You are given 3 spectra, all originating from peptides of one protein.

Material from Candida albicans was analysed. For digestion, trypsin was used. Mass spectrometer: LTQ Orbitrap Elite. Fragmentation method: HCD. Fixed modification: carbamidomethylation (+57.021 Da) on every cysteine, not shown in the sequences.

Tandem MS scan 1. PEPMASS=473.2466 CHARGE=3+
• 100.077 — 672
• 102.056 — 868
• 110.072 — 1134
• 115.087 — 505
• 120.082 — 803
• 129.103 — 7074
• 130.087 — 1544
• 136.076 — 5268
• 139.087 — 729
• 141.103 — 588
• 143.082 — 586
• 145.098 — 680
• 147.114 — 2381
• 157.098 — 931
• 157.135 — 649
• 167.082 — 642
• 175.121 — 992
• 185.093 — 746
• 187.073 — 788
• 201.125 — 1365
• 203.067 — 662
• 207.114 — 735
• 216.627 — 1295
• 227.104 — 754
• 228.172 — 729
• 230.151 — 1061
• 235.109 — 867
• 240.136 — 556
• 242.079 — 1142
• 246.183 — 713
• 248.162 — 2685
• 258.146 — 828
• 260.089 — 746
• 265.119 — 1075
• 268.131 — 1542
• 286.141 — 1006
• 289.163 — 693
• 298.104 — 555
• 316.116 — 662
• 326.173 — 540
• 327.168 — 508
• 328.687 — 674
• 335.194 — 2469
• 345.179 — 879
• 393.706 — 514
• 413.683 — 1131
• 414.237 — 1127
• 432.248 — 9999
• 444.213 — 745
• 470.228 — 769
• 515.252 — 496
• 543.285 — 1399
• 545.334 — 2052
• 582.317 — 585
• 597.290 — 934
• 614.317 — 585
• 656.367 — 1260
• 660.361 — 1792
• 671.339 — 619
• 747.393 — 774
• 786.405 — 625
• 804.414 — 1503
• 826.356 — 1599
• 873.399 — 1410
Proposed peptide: VKEDAAGSDLPSTK, probability 99%
Peaks accounted for: 432.25 (y4) | 129.10 (y1-H2O) | 248.16 (y2) | 335.19 (y3) | 147.11 (y1) | 545.33 (y5) | 660.36 (y6) | 130.09 (y1-NH3) | 268.13 (int(PST-H2O)) | 804.41 (y8) | 873.40 (b9) | 543.29 (b5) | 216.63 (y4++) | 242.08 (int(GSD-H2O)) | 414.24 (y4-H2O) | 230.15 (y2-H2O) | 286.14 (int(PST)) | 597.29 (b6-NH3) | 157.10 (int(PS-CO)) | 102.06 (Imm-E) | 258.15 (int(KE)) | 187.07 (int(DA)) | 747.39 (y7) | 185.09 (int(PS)) | 260.09 (int(GSD)) | 444.21 (int(KEDA)) | 228.17 (b2) | 203.07 (int(SD)) | 316.12 (int(EDA)) | 167.08 (int(PS-H2O)) | 786.41 (y8-H2O) | 671.34 (b7) | 143.08 (int(AA)) | 614.32 (b6) | 240.14 (int(KE-H2O)) | 298.10 (int(EDA-H2O)) | 326.17 (int(DLP)) | 393.71 (y8-H2O++) | 327.17 (b7-H2O++) | 115.09 (int(AA-CO))

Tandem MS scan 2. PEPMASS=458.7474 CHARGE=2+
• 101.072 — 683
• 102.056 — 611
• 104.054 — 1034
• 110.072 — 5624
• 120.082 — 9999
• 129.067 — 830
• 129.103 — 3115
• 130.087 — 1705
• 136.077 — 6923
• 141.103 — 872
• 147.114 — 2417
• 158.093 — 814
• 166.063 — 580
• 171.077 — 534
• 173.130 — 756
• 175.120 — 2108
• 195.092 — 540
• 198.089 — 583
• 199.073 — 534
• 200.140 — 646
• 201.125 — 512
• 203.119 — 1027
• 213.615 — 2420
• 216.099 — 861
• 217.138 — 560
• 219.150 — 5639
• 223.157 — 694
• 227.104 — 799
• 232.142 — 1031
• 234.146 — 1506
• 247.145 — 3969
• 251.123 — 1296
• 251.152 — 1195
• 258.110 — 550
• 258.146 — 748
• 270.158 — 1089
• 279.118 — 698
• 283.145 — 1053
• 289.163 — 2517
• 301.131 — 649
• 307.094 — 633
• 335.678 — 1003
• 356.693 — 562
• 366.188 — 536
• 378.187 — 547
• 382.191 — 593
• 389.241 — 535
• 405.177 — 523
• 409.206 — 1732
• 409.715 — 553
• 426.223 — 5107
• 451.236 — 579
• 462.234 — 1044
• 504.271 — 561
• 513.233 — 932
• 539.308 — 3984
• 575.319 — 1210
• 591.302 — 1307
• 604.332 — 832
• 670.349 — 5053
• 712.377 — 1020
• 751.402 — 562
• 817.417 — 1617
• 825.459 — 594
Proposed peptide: VFMLHGGR, probability 99%
Peaks accounted for: 120.08 (Imm-F) | 219.15 (a2) | 110.07 (Imm-H) | 426.22 (y4) | 670.35 (y6) | 539.31 (y5) | 247.15 (b2) | 289.16 (y3) | 213.62 (y4++) | 175.12 (y1) | 817.42 (y7) | 251.12 (int(FM-CO)) | 251.15 (int(LH)) | 270.16 (y5++) | 104.05 (Imm-M) | 232.14 (y2) | 335.68 (y6++) | 158.09 (y1-NH3) | 279.12 (int(FM)) | 223.16 (int(LH-CO)) | 382.19 (int(MLH)) | 378.19 (b3)

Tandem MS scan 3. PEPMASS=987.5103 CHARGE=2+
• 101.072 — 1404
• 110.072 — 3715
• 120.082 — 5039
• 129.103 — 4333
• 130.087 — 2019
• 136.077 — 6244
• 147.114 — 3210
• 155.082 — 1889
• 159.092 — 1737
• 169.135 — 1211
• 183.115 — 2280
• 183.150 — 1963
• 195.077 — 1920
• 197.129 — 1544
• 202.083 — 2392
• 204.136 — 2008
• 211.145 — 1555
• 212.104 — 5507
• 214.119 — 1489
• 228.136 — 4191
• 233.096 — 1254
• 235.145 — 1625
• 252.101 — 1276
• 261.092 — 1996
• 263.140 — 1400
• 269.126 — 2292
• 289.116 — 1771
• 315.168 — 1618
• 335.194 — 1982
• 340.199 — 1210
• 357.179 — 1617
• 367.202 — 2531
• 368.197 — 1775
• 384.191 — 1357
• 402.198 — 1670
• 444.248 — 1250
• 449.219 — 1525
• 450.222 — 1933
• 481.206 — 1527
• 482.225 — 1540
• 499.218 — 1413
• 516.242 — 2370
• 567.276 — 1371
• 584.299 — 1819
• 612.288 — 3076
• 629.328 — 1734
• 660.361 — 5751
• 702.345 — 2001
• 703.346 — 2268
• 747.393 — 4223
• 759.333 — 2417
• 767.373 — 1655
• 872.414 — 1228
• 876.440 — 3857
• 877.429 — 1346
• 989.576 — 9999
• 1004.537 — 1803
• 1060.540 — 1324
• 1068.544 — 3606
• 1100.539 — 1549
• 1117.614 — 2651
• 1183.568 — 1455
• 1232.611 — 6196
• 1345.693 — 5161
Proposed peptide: LNSSNIIDQIESPLDSTK, probability 99%
Peaks accounted for: 1232.61 (y11) | 660.36 (y6) | 1345.69 (y12) | 129.10 (y1-H2O) | 747.39 (y7) | 228.14 (b2) | 876.44 (y8) | 147.11 (y1) | 516.24 (b5) | 130.09 (y1-NH3) | 335.19 (y3) | 450.22 (y4) | 289.12 (int(NSS)) | 629.33 (b6) | 402.20 (b4) | 315.17 (b3) | 357.18 (int(IDQ)) | 499.22 (b5-NH3) | 101.07 (Imm-Q) | 384.19 (b4-H2O)

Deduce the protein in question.
ATP-dependent RNA helicase MSS116, mitochondrial (MSS116, Q5APM7).

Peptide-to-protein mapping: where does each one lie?
VKEDAAGSDLPSTK (57-70), VFMLHGGR (383-390), LNSSNIIDQIESPLDSTK (488-505).

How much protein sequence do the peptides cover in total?
Residues covered: 40; residues in the protein: 668; coverage: 6%.